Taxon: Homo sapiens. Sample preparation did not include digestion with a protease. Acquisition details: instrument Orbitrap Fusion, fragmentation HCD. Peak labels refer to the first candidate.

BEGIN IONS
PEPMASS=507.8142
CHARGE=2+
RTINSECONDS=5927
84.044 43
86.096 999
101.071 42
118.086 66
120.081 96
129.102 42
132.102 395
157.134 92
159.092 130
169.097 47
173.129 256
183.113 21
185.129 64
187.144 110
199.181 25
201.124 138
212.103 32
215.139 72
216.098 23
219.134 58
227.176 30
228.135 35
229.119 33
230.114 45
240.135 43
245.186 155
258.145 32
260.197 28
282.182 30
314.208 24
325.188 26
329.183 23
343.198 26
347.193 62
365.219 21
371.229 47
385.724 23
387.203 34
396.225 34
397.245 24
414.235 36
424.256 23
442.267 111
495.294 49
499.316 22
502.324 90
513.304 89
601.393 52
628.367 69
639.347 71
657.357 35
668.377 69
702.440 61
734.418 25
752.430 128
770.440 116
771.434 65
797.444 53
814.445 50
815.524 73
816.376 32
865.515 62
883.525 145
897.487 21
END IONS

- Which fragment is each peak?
  86.10 → immonium L/I
132.10 → y1
245.19 → y2
883.53 → b10
752.43 → b9-H2O
770.44 → b9
157.13 → a2
502.32 → y5
513.30 → b6
639.35 → b8-H2O
185.13 → b2
865.52 → b10-H2O
601.39 → y6
495.29 → b6-H2O
371.23 → internal-GSIL
230.11 → internal-GTA
240.14 → internal-GSI-H2O
414.24 → b5
657.36 → b8
228.14 → internal-AVG
396.23 → b5-H2O
212.10 → internal-GTA-H2O
258.15 → internal-GSI
227.18 → y2-H2O
325.19 → b4-H2O
343.20 → b4
314.21 → internal-SIL
329.18 → internal-GTAV

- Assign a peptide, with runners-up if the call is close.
  ALGTAVGSILL, probability 99%
Apparently also in the isolation window: SIWPALTQV [z=2] - y1 118.09, b2 201.12, y3 347.19, b3 387.20, y6 628.37, b6 668.38, y7 814.45, b8 897.49